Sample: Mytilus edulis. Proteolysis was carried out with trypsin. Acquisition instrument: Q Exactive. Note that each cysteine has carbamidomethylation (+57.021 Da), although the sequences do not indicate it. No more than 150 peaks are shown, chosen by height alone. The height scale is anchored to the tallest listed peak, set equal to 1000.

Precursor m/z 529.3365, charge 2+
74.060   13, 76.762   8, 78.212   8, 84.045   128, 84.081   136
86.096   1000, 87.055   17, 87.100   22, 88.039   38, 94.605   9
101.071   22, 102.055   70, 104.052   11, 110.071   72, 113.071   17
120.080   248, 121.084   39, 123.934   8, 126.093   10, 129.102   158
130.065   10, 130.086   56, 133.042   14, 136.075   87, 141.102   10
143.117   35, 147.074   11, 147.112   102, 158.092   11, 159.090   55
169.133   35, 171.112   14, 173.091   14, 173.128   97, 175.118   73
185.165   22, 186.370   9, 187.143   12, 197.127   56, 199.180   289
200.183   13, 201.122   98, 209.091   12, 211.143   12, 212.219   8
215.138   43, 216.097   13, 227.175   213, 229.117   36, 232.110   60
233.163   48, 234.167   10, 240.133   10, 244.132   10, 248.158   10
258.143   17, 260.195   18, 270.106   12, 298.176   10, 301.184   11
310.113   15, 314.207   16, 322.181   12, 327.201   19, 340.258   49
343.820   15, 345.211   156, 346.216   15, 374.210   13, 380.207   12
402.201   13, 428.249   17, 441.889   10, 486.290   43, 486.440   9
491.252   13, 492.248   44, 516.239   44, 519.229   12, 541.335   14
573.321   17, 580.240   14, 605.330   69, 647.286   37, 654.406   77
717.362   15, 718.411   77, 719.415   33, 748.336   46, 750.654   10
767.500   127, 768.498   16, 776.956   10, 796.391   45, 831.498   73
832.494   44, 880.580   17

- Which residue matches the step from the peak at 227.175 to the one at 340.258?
  A gap of 113.083 fits leucine or isoleucine (L/I), residue mass 113.084.

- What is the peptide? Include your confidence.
  ILILLM[+15.9949]PTK
Chance of being right: 99%

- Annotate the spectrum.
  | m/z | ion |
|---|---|
| 74.06 | immonium T |
| 84.08 | immonium K-NH3 |
| 86.10 | immonium L/I |
| 87.10 | immonium L/I 13C |
| 104.05 | immonium M |
| 129.10 | y1-H2O |
| 130.09 | y1-NH3 |
| 147.11 | y1 |
| 199.18 | a2 |
| 200.18 | a2 13C |
| 227.18 | b2 |
| 248.16 | y2 |
| 327.20 | y3-H2O |
| 340.26 | b3 |
| 345.21 | y3 |
| 346.22 | y3 13C |
| 374.21 | int(LLM[+15.9949]) |
| 428.25 | y4-CH4SO |
| 492.25 | y4 |
| 541.34 | y5-CH4SO |
| 605.33 | y5 |
| 718.41 | y6 |
| 719.42 | y6 13C |
| 767.50 | y7-CH4SO |
| 768.50 | y7-CH4SO 13C |
| 831.50 | y7 |
| 832.49 | y7 13C |
| 880.58 | y8-CH4SO |